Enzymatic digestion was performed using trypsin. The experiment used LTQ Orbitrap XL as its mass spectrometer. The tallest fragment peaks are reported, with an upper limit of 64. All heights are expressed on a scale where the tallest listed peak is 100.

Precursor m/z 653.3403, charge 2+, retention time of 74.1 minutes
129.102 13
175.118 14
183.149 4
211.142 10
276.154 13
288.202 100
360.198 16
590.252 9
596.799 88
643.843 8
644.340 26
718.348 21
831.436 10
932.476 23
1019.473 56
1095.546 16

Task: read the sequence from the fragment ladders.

The precursor appears at m/z 653.3403 with charge 2+; its neutral mass is 1304.666 Da.

y ions read from the C-terminal end; the starting point is water plus a proton (19.018):
y1 175.118: +156.100 = R
y3 360.198: +185.080 = a mass that would fit A + N, or G + Q
y5 590.252: +230.054 = perhaps D + D
y6 718.348: +128.096 = K
y7 831.436: +113.088 = L/I
y8 932.476: +101.040 = T
y9 1095.546: +163.070 = Y
Interval from the last y ion to the full peptide (MH+): 210.13 = a mass that would fit L/I + P

Sequence with mass gaps: [210.13]YTLK[230.054][185.080]R. I and L are not distinguished.

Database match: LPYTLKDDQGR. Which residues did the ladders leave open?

The gap of 210.13 is LP, calculated 210.137.
The gap of 230.054 is DD, calculated 230.054.
The gap of 185.080 is QG, calculated 185.080.
Total: 1304.672 Da calculated, 1304.666 Da from the precursor.

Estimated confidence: very high, 99%
Annotated peaks: 175.118: y1 | 183.149: a2 | 211.142: b2 | 360.198: y3 | 590.252: y5 | 596.799: y10^2+ | 644.340: precursor-H2O^2+ | 718.348: y6 | 831.436: y7 | 932.476: y8 | 1095.546: y9